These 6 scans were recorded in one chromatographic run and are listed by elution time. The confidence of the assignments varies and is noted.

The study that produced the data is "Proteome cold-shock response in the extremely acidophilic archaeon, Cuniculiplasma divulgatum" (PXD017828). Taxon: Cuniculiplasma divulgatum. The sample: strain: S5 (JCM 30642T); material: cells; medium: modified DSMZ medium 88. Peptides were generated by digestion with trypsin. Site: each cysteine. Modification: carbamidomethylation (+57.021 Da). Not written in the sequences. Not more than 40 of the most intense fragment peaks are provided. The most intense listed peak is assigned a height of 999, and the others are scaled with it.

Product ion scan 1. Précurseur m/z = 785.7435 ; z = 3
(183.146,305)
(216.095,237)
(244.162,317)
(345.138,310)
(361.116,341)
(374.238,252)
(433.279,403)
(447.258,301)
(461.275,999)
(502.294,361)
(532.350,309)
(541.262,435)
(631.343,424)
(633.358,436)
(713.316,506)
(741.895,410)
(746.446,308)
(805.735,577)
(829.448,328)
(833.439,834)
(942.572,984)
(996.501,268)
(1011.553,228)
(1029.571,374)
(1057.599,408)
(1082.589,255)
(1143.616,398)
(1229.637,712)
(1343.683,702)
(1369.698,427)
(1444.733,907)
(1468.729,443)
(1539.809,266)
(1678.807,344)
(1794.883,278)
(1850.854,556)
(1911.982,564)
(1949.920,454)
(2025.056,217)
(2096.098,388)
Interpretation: no peptide assigned

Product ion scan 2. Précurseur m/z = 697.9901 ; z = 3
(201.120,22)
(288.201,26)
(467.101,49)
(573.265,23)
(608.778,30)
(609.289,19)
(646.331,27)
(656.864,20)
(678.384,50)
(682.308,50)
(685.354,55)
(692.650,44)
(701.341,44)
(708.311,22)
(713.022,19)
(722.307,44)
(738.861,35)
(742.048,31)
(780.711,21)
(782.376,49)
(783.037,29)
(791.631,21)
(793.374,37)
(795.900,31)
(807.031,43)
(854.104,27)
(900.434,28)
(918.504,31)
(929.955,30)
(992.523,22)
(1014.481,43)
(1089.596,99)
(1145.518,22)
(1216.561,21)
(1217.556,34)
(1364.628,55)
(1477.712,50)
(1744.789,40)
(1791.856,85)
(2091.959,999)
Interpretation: N(deam)GQSDLLFAMNTGHGEFPR
Probability correct: 65%
Alternatives: NGQ(deam)SDLLFAMNTGHGEFPR, probability 10%
Localization is not certain.
Identified fragments (first sequence):
(201.120,22) "?"
(288.201,26) "?"
(467.101,49) "?"
(573.265,23) "y10(2+)"
(608.778,30) "y11(2+)"
(609.289,19) "?"
(646.331,27) "?"
(656.864,20) "?"
(678.384,50) "?"
(682.308,50) "y12(2+)"
(685.354,55) "?"
(692.650,44) "?"
(701.341,44) "?"
(708.311,22) "?"
(713.022,19) "?"
(722.307,44) "?"
(738.861,35) "y13(2+)"
(742.048,31) "?"
(780.711,21) "?"
(782.376,49) "?"
(783.037,29) "?"
(791.631,21) "?"
(793.374,37) "?"
(795.900,31) "?"
(807.031,43) "?"
(854.104,27) "?"
(900.434,28) "y8"
(918.504,31) "?"
(929.955,30) "?"
(992.523,22) "?"
(1014.481,43) "y9"
(1089.596,99) "?"
(1145.518,22) "y10"
(1216.561,21) "y11"
(1217.556,34) "?"
(1364.628,55) "?"
(1477.712,50) "?"
(1744.789,40) "?"
(1791.856,85) "y16"
(2091.959,999) "precursor"

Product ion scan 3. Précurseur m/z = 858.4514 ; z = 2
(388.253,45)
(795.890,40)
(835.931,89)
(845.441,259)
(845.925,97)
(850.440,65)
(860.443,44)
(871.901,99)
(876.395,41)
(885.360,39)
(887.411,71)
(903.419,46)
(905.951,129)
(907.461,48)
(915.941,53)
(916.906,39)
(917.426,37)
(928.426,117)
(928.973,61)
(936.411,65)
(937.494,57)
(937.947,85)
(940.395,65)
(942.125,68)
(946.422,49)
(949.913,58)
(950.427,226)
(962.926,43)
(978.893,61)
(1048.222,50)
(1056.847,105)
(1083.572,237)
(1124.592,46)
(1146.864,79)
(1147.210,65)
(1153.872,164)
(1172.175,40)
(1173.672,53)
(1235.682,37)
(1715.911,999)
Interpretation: N(deam)GEQLTTEDLLILQK
Probability correct: 35%
Alternatives: NGEQ(deam)LTTEDLLILQK, probability 10%
Localization is not certain.
Identified fragments (first sequence):
(388.253,45) "y3"
(795.890,40) "?"
(835.931,89) "?"
(845.441,259) "?"
(845.925,97) "?"
(850.440,65) "?"
(860.443,44) "?"
(871.901,99) "?"
(876.395,41) "?"
(885.360,39) "?"
(887.411,71) "?"
(903.419,46) "?"
(905.951,129) "?"
(907.461,48) "?"
(915.941,53) "?"
(916.906,39) "?"
(917.426,37) "?"
(928.426,117) "?"
(928.973,61) "?"
(936.411,65) "?"
(937.494,57) "?"
(937.947,85) "?"
(940.395,65) "?"
(942.125,68) "?"
(946.422,49) "?"
(949.913,58) "?"
(950.427,226) "?"
(962.926,43) "?"
(978.893,61) "?"
(1048.222,50) "?"
(1056.847,105) "?"
(1083.572,237) "?"
(1124.592,46) "?"
(1146.864,79) "?"
(1147.210,65) "?"
(1153.872,164) "?"
(1172.175,40) "?"
(1173.672,53) "y10"
(1235.682,37) "?"
(1715.911,999) "precursor"

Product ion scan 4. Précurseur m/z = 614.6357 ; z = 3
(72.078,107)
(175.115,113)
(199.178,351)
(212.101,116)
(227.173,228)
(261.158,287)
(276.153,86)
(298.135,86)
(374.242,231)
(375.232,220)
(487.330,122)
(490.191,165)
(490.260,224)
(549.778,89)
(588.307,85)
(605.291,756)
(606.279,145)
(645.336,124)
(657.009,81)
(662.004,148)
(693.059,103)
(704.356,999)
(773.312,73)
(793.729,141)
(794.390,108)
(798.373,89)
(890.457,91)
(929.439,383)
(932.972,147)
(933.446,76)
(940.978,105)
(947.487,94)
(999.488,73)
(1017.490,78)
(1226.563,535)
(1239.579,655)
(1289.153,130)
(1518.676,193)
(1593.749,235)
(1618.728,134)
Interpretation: ILPNYDVDSVVDDISR plus a sodium ion in place of a proton (+21.982 Da), site not determined
Probability correct: 90%
Protein's organism: Cuniculiplasma divulgatum
Identified fragments:
(72.078,107) "?"
(175.115,113) "y1"
(199.178,351) "a2"
(212.101,116) "?"
(227.173,228) "b2"
(261.158,287) "?"
(276.153,86) "?"
(298.135,86) "?"
(374.242,231) "?"
(375.232,220) "y3"
(487.330,122) "?"
(490.191,165) "?"
(490.260,224) "y4"
(549.778,89) "?"
(588.307,85) "?"
(605.291,756) "y5"
(606.279,145) "?"
(645.336,124) "?"
(657.009,81) "?"
(662.004,148) "?"
(693.059,103) "?"
(704.356,999) "y6"
(773.312,73) "?"
(793.729,141) "?"
(794.390,108) "?"
(798.373,89) "?"
(890.457,91) "y8"
(929.439,383) "?"
(932.972,147) "?"
(933.446,76) "?"
(940.978,105) "?"
(947.487,94) "?"
(999.488,73) "?"
(1017.490,78) "?"
(1226.563,535) "?"
(1239.579,655) "?"
(1289.153,130) "?"
(1518.676,193) "y13"
(1593.749,235) "?"
(1618.728,134) "?"

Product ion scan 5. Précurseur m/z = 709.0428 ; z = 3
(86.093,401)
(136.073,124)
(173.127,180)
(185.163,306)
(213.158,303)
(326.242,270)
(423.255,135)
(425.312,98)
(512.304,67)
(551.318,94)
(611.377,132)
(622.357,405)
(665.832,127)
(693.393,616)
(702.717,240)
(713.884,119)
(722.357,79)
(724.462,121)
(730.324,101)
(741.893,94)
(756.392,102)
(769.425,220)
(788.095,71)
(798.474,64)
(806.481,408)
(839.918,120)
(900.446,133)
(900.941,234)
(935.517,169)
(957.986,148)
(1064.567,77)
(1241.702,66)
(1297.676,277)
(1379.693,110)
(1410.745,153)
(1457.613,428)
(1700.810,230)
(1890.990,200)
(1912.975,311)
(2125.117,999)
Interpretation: IVLVGEIGGSNEELAAQYIK, carrying a sodium ion in place of a proton (+21.982 Da) at an undetermined site
Probability correct: 90%
Protein's organism: Cuniculiplasma divulgatum
Identified fragments:
(86.093,401) "?"
(136.073,124) "immonium Y"
(173.127,180) "?"
(185.163,306) "a2"
(213.158,303) "b2"
(326.242,270) "b3"
(423.255,135) "y3"
(425.312,98) "b4"
(512.304,67) "?"
(551.318,94) "y4"
(611.377,132) "?"
(622.357,405) "y5"
(665.832,127) "?"
(693.393,616) "y6"
(702.717,240) "?"
(713.884,119) "?"
(722.357,79) "?"
(724.462,121) "?"
(730.324,101) "?"
(741.893,94) "?"
(756.392,102) "?"
(769.425,220) "?"
(788.095,71) "?"
(798.474,64) "?"
(806.481,408) "y7"
(839.918,120) "?"
(900.446,133) "y17(2+)"
(900.941,234) "y17(2+)+i"
(935.517,169) "y8"
(957.986,148) "?"
(1064.567,77) "y9"
(1241.702,66) "?"
(1297.676,277) "?"
(1379.693,110) "y13"
(1410.745,153) "?"
(1457.613,428) "?"
(1700.810,230) "y16"
(1890.990,200) "?"
(1912.975,311) "y18"
(2125.117,999) "precursor"

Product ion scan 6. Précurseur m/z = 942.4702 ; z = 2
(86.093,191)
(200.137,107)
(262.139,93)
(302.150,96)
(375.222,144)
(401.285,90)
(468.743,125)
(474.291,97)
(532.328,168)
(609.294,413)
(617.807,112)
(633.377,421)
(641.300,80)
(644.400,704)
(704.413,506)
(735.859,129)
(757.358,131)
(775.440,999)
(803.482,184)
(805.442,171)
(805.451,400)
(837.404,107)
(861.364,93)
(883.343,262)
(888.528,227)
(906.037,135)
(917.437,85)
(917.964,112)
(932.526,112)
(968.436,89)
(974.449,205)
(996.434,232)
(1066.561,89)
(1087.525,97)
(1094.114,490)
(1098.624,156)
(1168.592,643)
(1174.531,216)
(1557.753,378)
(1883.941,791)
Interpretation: SGGSVNETELIMGLVIDK with a sodium ion in place of a proton (+21.982 Da) (unlocalised)
Probability correct: 40%
Identified fragments:
(86.093,191) "?"
(200.137,107) "?"
(262.139,93) "y2"
(302.150,96) "?"
(375.222,144) "y3"
(401.285,90) "?"
(468.743,125) "?"
(474.291,97) "y4"
(532.328,168) "?"
(609.294,413) "?"
(617.807,112) "?"
(633.377,421) "?"
(641.300,80) "?"
(644.400,704) "y6"
(704.413,506) "?"
(735.859,129) "?"
(757.358,131) "?"
(775.440,999) "y7"
(803.482,184) "?"
(805.442,171) "?"
(805.451,400) "?"
(837.404,107) "?"
(861.364,93) "?"
(883.343,262) "b9"
(888.528,227) "y8"
(906.037,135) "?"
(917.437,85) "?"
(917.964,112) "?"
(932.526,112) "?"
(968.436,89) "a10"
(974.449,205) "?"
(996.434,232) "b10"
(1066.561,89) "?"
(1087.525,97) "?"
(1094.114,490) "?"
(1098.624,156) "?"
(1168.592,643) "?"
(1174.531,216) "?"
(1557.753,378) "?"
(1883.941,791) "precursor"